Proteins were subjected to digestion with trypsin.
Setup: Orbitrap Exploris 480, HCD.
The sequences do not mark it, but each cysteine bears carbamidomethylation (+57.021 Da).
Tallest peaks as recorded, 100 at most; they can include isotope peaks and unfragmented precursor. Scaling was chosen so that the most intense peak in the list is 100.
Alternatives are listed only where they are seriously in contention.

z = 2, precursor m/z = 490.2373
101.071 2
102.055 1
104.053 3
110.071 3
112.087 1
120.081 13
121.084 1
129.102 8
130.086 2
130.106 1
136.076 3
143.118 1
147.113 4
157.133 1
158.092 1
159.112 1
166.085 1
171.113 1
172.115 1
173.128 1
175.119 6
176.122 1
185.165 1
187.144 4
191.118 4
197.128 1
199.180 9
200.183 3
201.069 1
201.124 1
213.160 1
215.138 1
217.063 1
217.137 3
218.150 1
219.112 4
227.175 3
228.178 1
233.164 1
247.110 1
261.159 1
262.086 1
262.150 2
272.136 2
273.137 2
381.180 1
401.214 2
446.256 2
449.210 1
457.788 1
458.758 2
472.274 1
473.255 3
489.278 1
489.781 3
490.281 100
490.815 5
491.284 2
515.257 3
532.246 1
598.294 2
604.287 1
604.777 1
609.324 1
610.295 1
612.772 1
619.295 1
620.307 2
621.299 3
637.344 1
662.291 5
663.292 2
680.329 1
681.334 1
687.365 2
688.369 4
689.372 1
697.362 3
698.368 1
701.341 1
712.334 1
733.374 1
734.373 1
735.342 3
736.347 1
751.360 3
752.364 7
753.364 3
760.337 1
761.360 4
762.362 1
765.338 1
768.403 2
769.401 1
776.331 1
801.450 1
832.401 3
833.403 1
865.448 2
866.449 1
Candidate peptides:
1. FAVM[Oxidation]NPER (99%)
Modifications: oxidation on M4 | Elemental formula: C42H66N12O13S | Bond coverage: 6 of 7 | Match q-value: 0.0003
Annotated peaks: 102.055 imm(E), 104.053 imm(M), 112.087 imm(R-NH3), 120.081 imm(F), 121.084 imm(F) iso1, 158.092 y1-NH3, 175.119 y1, 176.122 y1 iso1, 191.118 a2, 219.112 b2, 381.180 y6++, 401.214 y3, 515.257 y4, 598.294 y5-CH4SO, 662.291 y5, 663.292 y5 iso1, 697.362 y6-CH4SO, 698.368 y6-CH4SO iso1, 761.360 y6, 762.362 y6 iso1, 768.403 y7-CH4SO, 769.401 y7-CH4SO iso1, 832.401 y7, 833.403 y7 iso1